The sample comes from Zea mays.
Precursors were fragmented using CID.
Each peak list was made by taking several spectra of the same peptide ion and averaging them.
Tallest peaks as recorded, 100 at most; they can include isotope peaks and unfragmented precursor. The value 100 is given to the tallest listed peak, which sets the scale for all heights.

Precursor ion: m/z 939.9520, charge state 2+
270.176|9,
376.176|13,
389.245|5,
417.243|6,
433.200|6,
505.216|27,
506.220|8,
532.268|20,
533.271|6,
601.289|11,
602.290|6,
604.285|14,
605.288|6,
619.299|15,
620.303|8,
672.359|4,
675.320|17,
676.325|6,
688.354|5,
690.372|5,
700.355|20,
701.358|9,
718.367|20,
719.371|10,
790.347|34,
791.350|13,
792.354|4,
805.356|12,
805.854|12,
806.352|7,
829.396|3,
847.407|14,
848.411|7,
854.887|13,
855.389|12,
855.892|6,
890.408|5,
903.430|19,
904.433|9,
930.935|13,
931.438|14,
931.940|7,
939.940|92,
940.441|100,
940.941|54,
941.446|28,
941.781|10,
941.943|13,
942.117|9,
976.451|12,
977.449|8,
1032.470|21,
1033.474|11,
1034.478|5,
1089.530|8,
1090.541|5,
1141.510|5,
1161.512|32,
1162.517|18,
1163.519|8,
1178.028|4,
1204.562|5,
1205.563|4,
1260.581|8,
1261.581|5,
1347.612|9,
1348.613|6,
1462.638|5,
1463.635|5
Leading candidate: VAVFDSVEELDAVEGDGK
Posterior probability: 99%
Other contenders: none
Molecular formula: C81H127N19O32; Theoretical neutral mass: 1877.8895 Da; Cleavages seen: 14 of 17
Peak annotations: 376.176 is y4 | 505.216 is y5 | 604.285 is y6 | 675.320 is y7 | 790.347 is y8 | 903.430 is y9 | 1032.470 is y10 | 1161.512 is y11 | 1260.581 is y12 | 1347.612 is y13 | 1462.638 is y14 | 805.356 is y15^2 | 854.887 is y16^2 | 890.408 is y17^2 | 270.176 is b3 | 417.243 is b4 | 532.268 is b5 | 619.299 is b6 | 718.367 is b7 | 847.407 is b8 | 976.451 is b9 | 1089.530 is b10 | 1204.562 is b11 | 601.289 is b6-18 | 700.355 is b7-18 | 829.396 is b8-18 | 389.245 is a4 | 690.372 is a7 | 930.935 is parent-18^2 | 939.940 is parent^2 | 433.200 is internal-AVFD | 506.220 is y5 13C | 533.271 is b5 13C | 602.290 is b6-18 13C | 605.288 is y6 13C | 620.303 is b6 13C | 676.325 is y7 13C | 701.358 is b7-18 13C | 719.371 is b7 13C | 791.350 is y8 13C | 792.354 is y8 13C2 | 805.854 is y15^2 13C | 806.352 is y15^2 13C2 | 848.411 is b8 13C | 855.389 is y16^2 13C | 855.892 is y16^2 13C2 | 904.433 is y9 13C | 931.438 is parent-18^2 13C | 931.940 is parent-18^2 13C2 | 940.441 is parent^2 13C | 940.941 is parent^2 13C2 | 941.446 is parent^2 13C3 | 977.449 is b9 13C | 1033.474 is y10 13C | 1034.478 is y10 13C2 | 1090.541 is b10 13C | 1162.517 is y11 13C | 1163.519 is y11 13C2 | 1205.563 is b11 13C | 1261.581 is y12 13C | 1348.613 is y13 13C | 1463.635 is y14 13C